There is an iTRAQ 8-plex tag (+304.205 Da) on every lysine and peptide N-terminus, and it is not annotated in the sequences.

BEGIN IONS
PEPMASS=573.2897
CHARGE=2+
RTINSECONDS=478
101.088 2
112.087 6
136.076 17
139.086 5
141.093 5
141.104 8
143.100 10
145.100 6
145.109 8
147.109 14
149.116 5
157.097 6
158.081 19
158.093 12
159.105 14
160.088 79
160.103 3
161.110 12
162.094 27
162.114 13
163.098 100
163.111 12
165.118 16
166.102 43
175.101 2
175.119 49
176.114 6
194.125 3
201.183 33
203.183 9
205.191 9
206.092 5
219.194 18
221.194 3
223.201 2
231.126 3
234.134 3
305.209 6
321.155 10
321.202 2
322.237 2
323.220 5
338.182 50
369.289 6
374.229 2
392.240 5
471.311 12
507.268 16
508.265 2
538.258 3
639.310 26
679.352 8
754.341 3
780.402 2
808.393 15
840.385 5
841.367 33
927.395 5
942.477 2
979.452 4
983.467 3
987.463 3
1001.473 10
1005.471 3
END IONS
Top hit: SDTAEYR
How sure: 99%
Not ruled out: none
Modified residues: only the fixed ones
Formula: C41[13C]7H76N13[15N]O18
Calculated mass: 1144.5667 Da
Precursor error: -1.6 ppm
Explained intensity: 27%
Source protein: Junctional adhesion molecule 3a (A0A3Q1GHA1)
Taxon: Acanthochromis polyacanthus
Precursor neutral mass: 1144.565 Da
Assignments:
112.087 Imm-R-NH3
136.076 Imm-Y
158.093 y1-NH3+
175.119 y1+
305.209 cleaved tag
321.155 y2-NH3+
338.182 y2+
392.240 b1+
507.268 b2+
538.258 y4+
639.310 y5+
679.352 b4+
754.341 y6+
780.402 a5+
808.393 b5+

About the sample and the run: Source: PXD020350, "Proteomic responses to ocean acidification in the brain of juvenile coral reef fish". Sample species: Acanthochromis polyacanthus. The protein sample was treated with trypsin for digestion. Recorded on Q Exactive HF.